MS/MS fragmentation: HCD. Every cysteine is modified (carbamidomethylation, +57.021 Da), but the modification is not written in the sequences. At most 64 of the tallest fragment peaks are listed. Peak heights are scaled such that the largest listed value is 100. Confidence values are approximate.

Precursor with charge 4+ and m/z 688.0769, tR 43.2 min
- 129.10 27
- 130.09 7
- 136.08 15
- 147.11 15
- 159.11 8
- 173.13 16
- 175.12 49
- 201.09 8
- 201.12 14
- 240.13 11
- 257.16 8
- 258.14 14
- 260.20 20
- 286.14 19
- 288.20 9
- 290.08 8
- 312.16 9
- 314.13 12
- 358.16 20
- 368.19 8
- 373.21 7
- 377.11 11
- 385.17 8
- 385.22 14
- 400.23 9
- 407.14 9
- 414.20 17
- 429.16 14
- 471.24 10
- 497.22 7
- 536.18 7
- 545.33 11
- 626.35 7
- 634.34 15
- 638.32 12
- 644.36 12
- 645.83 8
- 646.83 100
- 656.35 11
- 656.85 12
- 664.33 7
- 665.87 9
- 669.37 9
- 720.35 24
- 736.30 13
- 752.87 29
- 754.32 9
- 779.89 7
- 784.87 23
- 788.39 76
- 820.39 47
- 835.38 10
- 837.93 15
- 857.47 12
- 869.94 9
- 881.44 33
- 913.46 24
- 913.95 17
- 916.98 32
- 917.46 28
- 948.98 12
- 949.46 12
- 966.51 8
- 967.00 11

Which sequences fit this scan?
LSECYTVASVAEM(+15.99)PQNYRPHPQR
Assignment confidence: very strong

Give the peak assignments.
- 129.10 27 ?
- 130.09 7 ?
- 136.08 15 imm(Y)
- 147.11 15 ?
- 159.11 8 ?
- 173.13 16 a2
- 175.12 49 y1
- 201.09 8 ?
- 201.12 14 b2
- 240.13 11 int(VAS-H2O)
- 257.16 8 ?
- 258.14 14 int(VAS)
- 260.20 20 ?
- 286.14 19 ?
- 288.20 9 ?
- 290.08 8 ?
- 312.16 9 b3-H2O
- 314.13 12 ?
- 358.16 20 ?
- 368.19 8 ?
- 373.21 7 ?
- 377.11 11 int(SEC)
- 385.17 8 ?
- 385.22 14 ?
- 400.23 9 y3
- 407.14 9 ?
- 414.20 17 ?
- 429.16 14 ?
- 471.24 10 ?
- 497.22 7 ?
- 536.18 7 ?
- 545.33 11 ?
- 626.35 7 ?
- 634.34 15 y5
- 638.32 12 y10-NH3^2+
- 644.36 12 ?
- 645.83 8 ?
- 646.83 100 y10^2+
- 656.35 11 ?
- 656.85 12 ?
- 664.33 7 ?
- 665.87 9 ?
- 669.37 9 ?
- 720.35 24 y11^2+
- 736.30 13 b6-H2O
- 752.87 29 y12-CH4SO^2+
- 754.32 9 ?
- 779.89 7 ?
- 784.87 23 y12^2+
- 788.39 76 y13-CH4SO^2+
- 820.39 47 y13^2+
- 835.38 10 b7-H2O
- 837.93 15 ?
- 857.47 12 ?
- 869.94 9 ?
- 881.44 33 ?
- 913.46 24 ?
- 913.95 17 ?
- 916.98 32 ?
- 917.46 28 ?
- 948.98 12 ?
- 949.46 12 ?
- 966.51 8 ?
- 967.00 11 ?

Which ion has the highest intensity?
The peak at m/z 646.83 comes from y10^2+, that is, the last 10 residues (PQNYRPHPQR), charge 2+.

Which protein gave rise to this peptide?
E3 ubiquitin/ISG15 ligase TRIM25 (TRIM25, Q14258), residues 472 to 494.

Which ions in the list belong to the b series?
b2.

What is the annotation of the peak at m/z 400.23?
mz=400.23; ion=y3; description=the last 3 residues (PQR), charge 1+